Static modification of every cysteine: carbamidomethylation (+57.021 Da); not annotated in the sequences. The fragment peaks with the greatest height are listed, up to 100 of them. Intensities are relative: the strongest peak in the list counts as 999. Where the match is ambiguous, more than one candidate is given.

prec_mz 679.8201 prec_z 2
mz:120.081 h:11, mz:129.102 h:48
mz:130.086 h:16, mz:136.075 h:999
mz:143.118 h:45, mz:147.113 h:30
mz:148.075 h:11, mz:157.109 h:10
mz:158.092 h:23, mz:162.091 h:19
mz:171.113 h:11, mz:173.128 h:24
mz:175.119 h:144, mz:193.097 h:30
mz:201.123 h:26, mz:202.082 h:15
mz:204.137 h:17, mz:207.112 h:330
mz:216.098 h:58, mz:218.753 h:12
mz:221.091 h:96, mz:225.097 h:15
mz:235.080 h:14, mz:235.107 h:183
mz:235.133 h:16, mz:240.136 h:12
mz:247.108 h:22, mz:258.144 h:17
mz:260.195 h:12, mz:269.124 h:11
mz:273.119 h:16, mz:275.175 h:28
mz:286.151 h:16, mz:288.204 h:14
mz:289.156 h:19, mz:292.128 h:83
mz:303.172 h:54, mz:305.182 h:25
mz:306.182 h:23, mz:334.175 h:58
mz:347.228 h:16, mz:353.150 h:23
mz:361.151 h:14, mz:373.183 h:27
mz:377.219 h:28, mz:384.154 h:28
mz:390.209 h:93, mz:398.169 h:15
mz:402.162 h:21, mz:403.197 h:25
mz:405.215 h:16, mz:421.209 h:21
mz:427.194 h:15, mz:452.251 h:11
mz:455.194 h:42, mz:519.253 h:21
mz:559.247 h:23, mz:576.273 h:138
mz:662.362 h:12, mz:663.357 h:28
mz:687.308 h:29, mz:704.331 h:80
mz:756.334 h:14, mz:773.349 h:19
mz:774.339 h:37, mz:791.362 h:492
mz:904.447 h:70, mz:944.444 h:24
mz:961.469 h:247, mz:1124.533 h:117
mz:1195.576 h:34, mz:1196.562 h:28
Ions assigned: 175.119 is y1, 390.209 is y3, 519.253 is y4, 576.273 is y5, 704.331 is y6, 791.362 is y7, 904.447 is y8, 961.469 is y9, 1124.533 is y10, 1195.576 is y11, 235.107 is b2, 398.169 is b3, 455.194 is b4, 157.109 is y1-H2O, 158.092 is y1-NH3, 286.151 is y2-NH3, 373.183 is y3-NH3, 559.247 is y5-NH3, 687.308 is y6-NH3, 773.349 is y7-H2O, 774.339 is y7-NH3, 944.444 is y9-NH3, 207.112 is a2, 427.194 is a4, 143.118 is GI-CO internal, 171.113 is GI internal, 173.128 is IS-CO internal, 193.097 is YG-CO internal, 201.123 is IS internal, 216.098 is SQ internal, 221.091 is YG internal, 240.136 is GIS-H2O internal, 258.144 is GIS internal, 273.119 is SQG internal, 292.128 is AYG internal, 334.175 is YGI internal, 402.162 is SQGE internal, 405.215 is AYGI internal, 421.209 is YGIS internal, 136.075 is imm Y
Ranking:
#1 YAYGISQGESQR	0.99
Mods: none
Calculated mass: 1357.6262 Da
Error: -0.4 ppm
From protein: MltA-interacting protein (mipA, B4EXT9)
Organism: Proteus mirabilis
Order not shown by the fragments: S10-Q11

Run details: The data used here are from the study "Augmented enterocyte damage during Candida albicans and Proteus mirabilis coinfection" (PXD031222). The study covers Candida albicans and Proteus mirabilis HI4320. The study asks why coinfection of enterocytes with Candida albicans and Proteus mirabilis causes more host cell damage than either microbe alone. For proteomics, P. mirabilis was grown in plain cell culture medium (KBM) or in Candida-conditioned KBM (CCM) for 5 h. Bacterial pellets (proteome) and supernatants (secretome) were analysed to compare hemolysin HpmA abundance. The protease used was trypsin. Which instrument? Q Exactive HF.